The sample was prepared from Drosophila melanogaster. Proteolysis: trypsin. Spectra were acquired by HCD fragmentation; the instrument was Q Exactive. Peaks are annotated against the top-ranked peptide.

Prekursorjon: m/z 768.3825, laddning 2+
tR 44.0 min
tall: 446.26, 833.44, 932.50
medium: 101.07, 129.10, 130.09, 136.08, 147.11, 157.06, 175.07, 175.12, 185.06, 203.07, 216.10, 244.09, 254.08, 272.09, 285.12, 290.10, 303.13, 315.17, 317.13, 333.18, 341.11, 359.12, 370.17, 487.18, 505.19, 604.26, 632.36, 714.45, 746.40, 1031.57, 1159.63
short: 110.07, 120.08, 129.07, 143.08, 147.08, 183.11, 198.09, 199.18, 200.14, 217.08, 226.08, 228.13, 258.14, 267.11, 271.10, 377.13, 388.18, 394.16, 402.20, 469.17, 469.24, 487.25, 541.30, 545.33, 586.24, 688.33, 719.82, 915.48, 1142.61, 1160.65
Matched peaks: y1 (147.11), y3 (333.18), y4 (446.26), y5 (545.33), y6 (632.36), y7 (746.40), y8 (833.44), y9 (932.50), y10 (1031.57), y11 (1159.63), b2 (203.07), b3 (290.10), b4 (377.13), b5 (505.19), b6 (604.26), y1-H2O (129.10), y1-NH3 (130.09), y2-H2O (258.14), y3-H2O (315.17), y9-NH3 (915.48), y11-NH3 (1142.61), b2-H2O (185.06), b3-H2O (272.09), b4-H2O (359.12), b5-H2O (487.18), b6-H2O (586.24), a2 (175.07), internal SQ-H2O (198.09), internal QV-CO (200.14), internal SQ (216.10), internal QV (228.13), internal SSQ-H2O (285.12), internal SSQ (303.13), internal VSNS (388.18), internal SSQV (402.20), imm. Q (101.07)
Suggested sequence: DSSSQVVSNSVLGEK (near certain, 99%)
PTMs: none; Calculated monoisotopic mass: 1534.7475 Da; Precursor mass error: +1.9 ppm; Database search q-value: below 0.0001; Protein: Septin-1 (Septin1, P42207); Residues: 318-332; Taxon: Drosophila melanogaster; Observed mass: 1534.750 Da; Residues whose order the peaks leave open: D1-S2, G13-E14